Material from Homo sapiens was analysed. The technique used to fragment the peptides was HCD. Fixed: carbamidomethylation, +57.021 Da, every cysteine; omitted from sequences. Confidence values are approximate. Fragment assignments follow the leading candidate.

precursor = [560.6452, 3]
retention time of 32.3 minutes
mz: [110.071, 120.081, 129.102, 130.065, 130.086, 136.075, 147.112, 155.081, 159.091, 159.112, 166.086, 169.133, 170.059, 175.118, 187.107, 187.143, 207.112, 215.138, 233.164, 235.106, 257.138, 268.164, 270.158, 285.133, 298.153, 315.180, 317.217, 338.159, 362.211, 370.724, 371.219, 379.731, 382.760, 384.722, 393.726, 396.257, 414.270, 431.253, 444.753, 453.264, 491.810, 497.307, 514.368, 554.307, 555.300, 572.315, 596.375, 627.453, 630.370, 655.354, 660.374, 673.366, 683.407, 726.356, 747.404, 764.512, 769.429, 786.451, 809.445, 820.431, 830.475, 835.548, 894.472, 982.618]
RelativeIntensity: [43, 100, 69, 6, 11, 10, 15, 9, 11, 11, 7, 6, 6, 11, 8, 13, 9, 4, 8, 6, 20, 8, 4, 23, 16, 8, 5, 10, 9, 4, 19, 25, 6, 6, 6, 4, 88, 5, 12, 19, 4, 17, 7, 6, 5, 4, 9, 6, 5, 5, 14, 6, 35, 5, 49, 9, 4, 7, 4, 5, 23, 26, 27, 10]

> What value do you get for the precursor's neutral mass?
Computed: 1678.914 Da. Method: (m/z − 1.00728) × 3.

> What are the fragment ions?
y1 +K = 147.112, y3 +GL = 317.217, y3 2+ = 159.112, y4 +P = 414.270, y6 +VM[+15.9949] = 660.374, y7 +S = 747.404, y8 +F = 894.472, b2 +KW = 315.180, b4 +KE = 572.315, b5 +T = 673.366, b6 +L = 786.451, b6 2+ = 393.726, y1-H2O = 129.102, y1-NH3 = 130.086, y4-H2O = 396.257, y5-CH4SO = 497.307, y6-CH4SO = 596.375, y7-CH4SO = 683.407, y8-CH4SO = 830.475, b2-NH3 = 298.153, b4-H2O = 554.307, b5-H2O = 655.354, b6-NH3 = 769.429, b6-H2O 2+ = 384.722, internal PG = 155.081, internal SV = 187.107, internal TL-CO = 187.143, internal FS-CO = 207.112, internal TL = 215.138, internal FS = 235.106, internal PGL = 268.164, immonium F = 120.081, immonium W = 159.091

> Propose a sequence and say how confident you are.
KWKETLFSVM[+15.9949]PGLK
Probability: 0.99
Alternatives: none found

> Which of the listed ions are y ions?
y1, y3, y4, y6, y7 and y8.

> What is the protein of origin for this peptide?
Inter-alpha-trypsin inhibitor heavy chain H4 (ITIH4, Q14624), residues 813 to 826.